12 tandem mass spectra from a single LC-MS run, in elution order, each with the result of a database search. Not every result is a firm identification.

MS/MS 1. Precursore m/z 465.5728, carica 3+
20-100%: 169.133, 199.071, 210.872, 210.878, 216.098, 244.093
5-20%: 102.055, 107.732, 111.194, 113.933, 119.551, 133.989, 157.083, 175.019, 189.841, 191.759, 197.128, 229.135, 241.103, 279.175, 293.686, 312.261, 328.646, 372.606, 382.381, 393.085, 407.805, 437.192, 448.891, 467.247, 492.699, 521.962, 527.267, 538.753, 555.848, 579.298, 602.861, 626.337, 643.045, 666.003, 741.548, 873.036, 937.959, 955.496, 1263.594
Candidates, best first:
* NEPVEVTVNTHR (prob. 90%)
Explained intensity: 18%
Taxon: Bacillus subtilis
Residues whose order the peaks leave open: N1-E2, P3-V4, E5-T7, N9-R12
Fragment ions: 527.267 y4 | 626.337 y5 | 955.496 y8 | 244.093 b2 | 216.098 a2 | 102.055 imm. E

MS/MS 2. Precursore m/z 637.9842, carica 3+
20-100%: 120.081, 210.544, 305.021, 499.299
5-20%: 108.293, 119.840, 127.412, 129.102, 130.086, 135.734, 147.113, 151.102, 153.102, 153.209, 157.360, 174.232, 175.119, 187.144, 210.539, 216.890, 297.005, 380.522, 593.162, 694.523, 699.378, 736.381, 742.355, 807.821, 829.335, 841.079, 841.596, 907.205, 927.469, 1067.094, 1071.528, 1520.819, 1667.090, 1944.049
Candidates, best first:
* GHTDIAFVSGPMAEPINR (prob. 90%)
Explained intensity: 22%
Taxon: Bacillus subtilis
Residues whose order the peaks leave open: G1-F7, S9-G10, P11-M12, A13-E14, P15-N17
Fragment ions: 175.119 y1 | 499.299 y4 | 699.378 y6 | 927.469 y8 | 1071.528 y10 | 742.355 b7 | 120.081 imm. F

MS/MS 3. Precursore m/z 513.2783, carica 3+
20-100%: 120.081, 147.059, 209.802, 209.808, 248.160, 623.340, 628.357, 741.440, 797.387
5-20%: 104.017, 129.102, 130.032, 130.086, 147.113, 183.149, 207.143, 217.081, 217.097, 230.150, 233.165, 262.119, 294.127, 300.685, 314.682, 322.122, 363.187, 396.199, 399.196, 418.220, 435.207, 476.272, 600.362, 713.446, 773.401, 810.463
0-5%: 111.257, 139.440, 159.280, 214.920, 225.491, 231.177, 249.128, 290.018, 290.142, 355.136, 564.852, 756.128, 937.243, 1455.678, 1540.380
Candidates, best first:
* FNRPIIC[+71.0371]FIDTK (prob. 90%)
Taxon: Bacillus subtilis
Fragment ions: 147.113 y1 | 248.160 y2 | 363.187 y3 | 476.272 y4 | 623.340 y5 | 797.387 y6 | 399.196 y6^2 | 262.119 b2 | 418.220 b3 | 628.357 b5 | 314.682 b5^2 | 741.440 b6 | 129.102 y1-H2O | 130.086 y1-NH3 | 230.150 y2-H2O | 600.362 a5 | 713.446 a6 | 217.081 int. DT | 294.127 int. C[+71.0371]F-CO | 322.122 int. C[+71.0371]F | 435.207 int. IC[+71.0371]F | 120.081 imm. F

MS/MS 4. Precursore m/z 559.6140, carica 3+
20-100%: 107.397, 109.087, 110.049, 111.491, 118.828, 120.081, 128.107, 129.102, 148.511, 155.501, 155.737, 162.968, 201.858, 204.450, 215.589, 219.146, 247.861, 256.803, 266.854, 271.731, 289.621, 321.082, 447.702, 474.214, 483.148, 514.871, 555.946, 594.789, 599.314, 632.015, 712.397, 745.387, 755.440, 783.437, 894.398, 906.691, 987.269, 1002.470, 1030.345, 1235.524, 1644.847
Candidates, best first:
* REEIALAPSDWFDK (prob. 60%)
Fragment ions: 894.398 y7 | 447.702 y7^2 | 599.314 b5 | 712.397 b6 | 783.437 b7 | 129.102 y1-H2O | 474.214 y8-H2O^2 | 755.440 a7 | 120.081 imm. F

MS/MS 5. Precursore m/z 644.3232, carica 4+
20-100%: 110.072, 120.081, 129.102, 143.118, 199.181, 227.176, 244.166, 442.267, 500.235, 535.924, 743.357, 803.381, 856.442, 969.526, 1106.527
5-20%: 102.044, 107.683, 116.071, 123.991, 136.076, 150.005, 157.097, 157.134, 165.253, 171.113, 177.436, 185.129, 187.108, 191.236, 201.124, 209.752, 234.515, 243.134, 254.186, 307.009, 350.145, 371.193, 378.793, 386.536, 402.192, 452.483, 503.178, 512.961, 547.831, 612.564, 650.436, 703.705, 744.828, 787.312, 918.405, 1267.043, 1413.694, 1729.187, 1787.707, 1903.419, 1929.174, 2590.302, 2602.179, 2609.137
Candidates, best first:
* DKGDVDLLIPSSVEPHDWEPTPK (prob. 90%)
Explained intensity: 44%
Taxon: Bacillus subtilis
Residues whose order the peaks leave open: D1-L7, P10-E14, P15-E19, P20-T21, P22-K23
Fragment ions: 244.166 y2 | 442.267 y4 | 1106.527 y9 | 803.381 y14^2 | 535.924 y14^3 | 743.357 b7 | 856.442 b8 | 969.526 b9 | 129.102 y1-H2O | 350.145 int. PHD | 371.193 int. PSSV | 500.235 int. PSSVE | 110.072 imm. H

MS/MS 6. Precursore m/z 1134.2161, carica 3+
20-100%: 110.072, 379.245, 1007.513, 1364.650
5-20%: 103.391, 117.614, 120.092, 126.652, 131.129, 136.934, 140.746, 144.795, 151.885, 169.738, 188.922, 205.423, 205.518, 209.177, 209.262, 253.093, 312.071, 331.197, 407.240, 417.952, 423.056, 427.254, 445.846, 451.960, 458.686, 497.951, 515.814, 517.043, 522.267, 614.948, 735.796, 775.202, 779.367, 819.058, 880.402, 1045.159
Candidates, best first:
* GVLHDQELTYSVIVSEEHPEMPATVTEAYR (prob. 60%)
Fragment ions: 1007.513 y9 | 1364.650 y12 | 880.402 y15^2 | 407.240 b4 | 522.267 b5 | 779.367 b7 | 379.245 a4 | 253.093 int. HD | 110.072 imm. H

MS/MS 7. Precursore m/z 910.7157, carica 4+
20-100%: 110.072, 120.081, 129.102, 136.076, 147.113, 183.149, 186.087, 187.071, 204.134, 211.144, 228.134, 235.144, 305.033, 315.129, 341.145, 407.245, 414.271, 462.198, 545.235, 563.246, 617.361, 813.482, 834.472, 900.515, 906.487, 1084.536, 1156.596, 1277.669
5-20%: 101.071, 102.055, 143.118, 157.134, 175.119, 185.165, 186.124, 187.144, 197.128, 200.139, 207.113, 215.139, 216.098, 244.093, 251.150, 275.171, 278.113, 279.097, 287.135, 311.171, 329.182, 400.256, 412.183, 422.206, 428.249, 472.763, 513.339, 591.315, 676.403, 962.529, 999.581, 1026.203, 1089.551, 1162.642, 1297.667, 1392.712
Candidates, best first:
* LTNVYGPTETC[+71.0371]VDASVHPVIPENAVQSAYVPIGK (prob. 90%)
Taxon: Bacillus subtilis
Fragment ions: 147.113 y1 | 204.134 y2 | 414.271 y4 | 513.339 y5 | 676.403 y6 | 834.472 y8 | 962.529 y9 | 215.139 b2 | 329.182 b3 | 428.249 b4 | 591.315 b5 | 1084.536 b20^2 | 129.102 y1-H2O | 186.124 y2-H2O | 472.763 y9-H2O^2 | 197.128 b2-H2O | 311.171 b3-H2O | 187.144 a2 | 400.256 a4 | 287.135 int. QSA | 315.129 int. ENA | 341.145 int. PEN | 412.183 int. PENA | 101.071 imm. Q | 102.055 imm. E | 110.072 imm. H | 136.076 imm. Y

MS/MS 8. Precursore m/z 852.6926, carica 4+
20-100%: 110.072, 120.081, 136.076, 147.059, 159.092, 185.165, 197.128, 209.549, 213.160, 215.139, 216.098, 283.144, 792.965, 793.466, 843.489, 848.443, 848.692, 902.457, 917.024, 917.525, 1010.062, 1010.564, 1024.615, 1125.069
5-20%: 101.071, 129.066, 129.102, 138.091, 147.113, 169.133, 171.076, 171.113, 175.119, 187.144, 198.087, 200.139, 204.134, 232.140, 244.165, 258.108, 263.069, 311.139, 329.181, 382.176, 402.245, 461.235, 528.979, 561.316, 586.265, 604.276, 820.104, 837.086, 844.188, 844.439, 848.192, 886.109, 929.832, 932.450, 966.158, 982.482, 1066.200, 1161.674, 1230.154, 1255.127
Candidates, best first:
* GASC[+71.0371]TITNIGSAGGQWFTPVINHPEVAILGIGR (prob. 90%)
Taxon: Bacillus subtilis
Fragment ions: 175.119 y1 | 232.140 y2 | 402.245 y4 | 1024.615 y10 | 1161.674 y11 | 792.965 y15^2 | 528.979 y15^3 | 843.489 y16^2 | 917.024 y17^2 | 1010.062 y18^2 | 129.066 b2 | 216.098 b3 | 604.276 b6 | 932.450 b9 | 1230.154 y24-NH3^2 | 198.087 b3-H2O | 586.265 b6-H2O | 101.071 a2 | 848.192 parent-H2O^4 | 848.443 parent-NH3^4 | 169.133 int. PV-CO | 171.113 int. IG | 185.165 int. VI-CO | 187.144 int. TI-CO | 197.128 int. PV | 213.160 int. VI | 215.139 int. TI | 329.181 int. ITN | 561.316 int. PVINH | 110.072 imm. H | 120.081 imm. F | 159.092 imm. W | 793.466 y15^2 13C | 848.692 parent-NH3^4 13C | 917.525 y17^2 13C | 1010.564 y18^2 13C

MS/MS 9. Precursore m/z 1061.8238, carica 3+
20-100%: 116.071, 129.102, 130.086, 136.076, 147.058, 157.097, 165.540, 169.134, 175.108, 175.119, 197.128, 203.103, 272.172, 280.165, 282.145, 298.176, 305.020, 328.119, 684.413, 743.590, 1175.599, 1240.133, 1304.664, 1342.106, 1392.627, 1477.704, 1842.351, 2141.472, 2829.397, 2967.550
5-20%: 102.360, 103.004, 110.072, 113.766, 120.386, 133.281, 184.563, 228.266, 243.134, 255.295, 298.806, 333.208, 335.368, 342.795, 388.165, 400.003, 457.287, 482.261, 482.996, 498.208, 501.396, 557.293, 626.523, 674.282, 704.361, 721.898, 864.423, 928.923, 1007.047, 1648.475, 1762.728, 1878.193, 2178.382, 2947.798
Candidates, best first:
* TTPVTWDM[+15.9949]NC[+71.0371]LEEVC[+71.0371]GAC[+71.0371]SMVINGKPR (prob. 90%)
Taxon: Bacillus subtilis
Fragment ions: 175.119 y1 | 272.172 y2 | 457.287 y4 | 684.413 y6 | 1175.599 y10 | 1477.704 y13 | 203.103 b2 | 282.145 b3-H2O | 482.261 b5-H2O | 175.108 a2 | 280.165 int. TPV-H2O | 298.176 int. TPV

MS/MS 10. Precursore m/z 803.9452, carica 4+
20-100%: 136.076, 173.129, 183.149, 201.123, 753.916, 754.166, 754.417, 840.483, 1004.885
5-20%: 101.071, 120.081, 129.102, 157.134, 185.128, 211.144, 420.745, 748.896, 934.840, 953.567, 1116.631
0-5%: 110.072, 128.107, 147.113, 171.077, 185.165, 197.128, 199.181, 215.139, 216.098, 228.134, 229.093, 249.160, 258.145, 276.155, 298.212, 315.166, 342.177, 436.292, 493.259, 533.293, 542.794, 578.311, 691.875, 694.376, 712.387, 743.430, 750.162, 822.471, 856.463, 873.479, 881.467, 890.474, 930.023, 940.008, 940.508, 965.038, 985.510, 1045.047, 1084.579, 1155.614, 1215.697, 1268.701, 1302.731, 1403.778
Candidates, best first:
* TVPLFELDRNVALNNLTSVYIPPIKEEK (prob. 90%)
Explained intensity: 85%
Taxon: Bacillus subtilis
Residues whose order the peaks leave open: T1-V2, P3-L4, F5-V11, A12-L16, P23-I24, K25-E26
Fragment ions: 147.113 y1 | 276.155 y2 | 533.293 y4 | 743.430 y6 | 840.483 y7 | 420.745 y7^2 | 953.567 y8 | 1116.631 y9 | 1215.697 y10 | 1302.731 y11 | 1403.778 y12 | 965.038 y17^2 | 934.840 y24^3 | 1004.885 y26^3 | 753.916 y26^4 | 201.123 b2 | 129.102 y1-H2O | 258.145 y2-H2O | 822.471 y7-H2O | 173.129 a2 | 157.134 int. AL-CO | 183.149 int. PL-CO | 185.128 int. AL | 197.128 int. VP | 211.144 int. PL | 215.139 int. LT | 228.134 int. LN | 229.093 int. NN | 342.177 int. LNN | 436.292 int. PPIK | 694.376 int. PPIKEE | 120.081 imm. F | 136.076 imm. Y | 754.166 y26^4 13C | 754.417 y26^4 13C2

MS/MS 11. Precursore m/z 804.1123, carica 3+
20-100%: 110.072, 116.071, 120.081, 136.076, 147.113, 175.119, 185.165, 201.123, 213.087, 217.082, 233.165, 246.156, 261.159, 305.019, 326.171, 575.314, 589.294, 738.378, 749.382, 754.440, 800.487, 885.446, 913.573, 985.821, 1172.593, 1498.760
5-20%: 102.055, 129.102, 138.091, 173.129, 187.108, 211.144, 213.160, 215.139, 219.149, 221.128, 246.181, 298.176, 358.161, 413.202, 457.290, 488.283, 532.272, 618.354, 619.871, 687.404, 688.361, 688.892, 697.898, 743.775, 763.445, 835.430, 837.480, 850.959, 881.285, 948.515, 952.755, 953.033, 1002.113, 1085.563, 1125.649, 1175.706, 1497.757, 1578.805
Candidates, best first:
* KTTTVGVIIPDISSIFYSELAR (prob. 99%)
Explained intensity: 66%
Taxon: Bacillus subtilis
Residues whose order the peaks leave open: K1-V7, P10-D11, S14-I15, E19-L20
Fragment ions: 175.119 y1 | 246.156 y2 | 488.283 y4 | 575.314 y5 | 738.378 y6 | 885.446 y7 | 1085.563 y9 | 1172.593 y10 | 1497.757 y13 | 749.382 y13^2 | 687.404 b7 | 800.487 b8 | 913.573 b9 | 457.290 b9^2 | 1125.649 b11 | 619.871 b12^2 | 763.445 b15^2 | 697.898 b14-H2O^2 | 754.440 b15-H2O^2 | 173.129 int. TV-CO | 185.165 int. VI-CO | 201.123 int. TV | 211.144 int. IP | 213.087 int. PD | 213.160 int. VI | 217.082 int. SE | 233.165 int. IF-CO | 261.159 int. IF | 326.171 int. IPD | 413.202 int. PDIS | 102.055 imm. E | 120.081 imm. F | 136.076 imm. Y | 1498.760 y13 13C

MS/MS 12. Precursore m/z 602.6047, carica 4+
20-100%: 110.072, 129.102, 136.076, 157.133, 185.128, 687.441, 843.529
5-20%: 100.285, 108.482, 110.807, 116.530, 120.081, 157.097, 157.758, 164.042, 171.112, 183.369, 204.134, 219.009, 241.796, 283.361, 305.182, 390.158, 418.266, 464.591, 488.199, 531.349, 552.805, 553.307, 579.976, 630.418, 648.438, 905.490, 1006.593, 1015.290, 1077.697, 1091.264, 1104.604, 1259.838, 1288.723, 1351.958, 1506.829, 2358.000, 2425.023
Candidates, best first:
* LAPTTAIHGVLVDIYGVGVLITGK (prob. 90%)
Explained intensity: 58%
Taxon: Bacillus subtilis
Residues whose order the peaks leave open: L1-A2, P3-D13, G16-V17, G23-K24
Fragment ions: 204.134 y2 | 305.182 y3 | 418.266 y4 | 531.349 y5 | 630.418 y6 | 687.441 y7 | 843.529 y9 | 1006.593 y10 | 185.128 b2 | 1288.723 b13 | 129.102 y1-H2O | 157.133 a2 | 157.097 int. GV | 110.072 imm. H | 136.076 imm. Y

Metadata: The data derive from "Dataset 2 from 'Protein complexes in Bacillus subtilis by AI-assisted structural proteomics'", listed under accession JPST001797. Taxon: Bacillus subtilis subsp. subtilis str. 168. Whole-cell crosslinking mass spectrometry maps protein-protein interactions in Bacillus subtilis. Cells were crosslinked in suspension with the cleavable crosslinker DSSO, lysed, and this dataset covers the cell debris (insoluble) proteome, digested, enriched and fractionated by strong cation exchange and peptide size exclusion chromatography. Interactions were used to validate AlphaFold-Multimer structural models. The sample: strain: 168; material: cell debris (insoluble fraction); treatment: in-cell crosslinking with DSSO; fraction: SCX 7, SEC 7. Cleavage enzyme: trypsin. Instrument for these spectra: Q Exactive HF.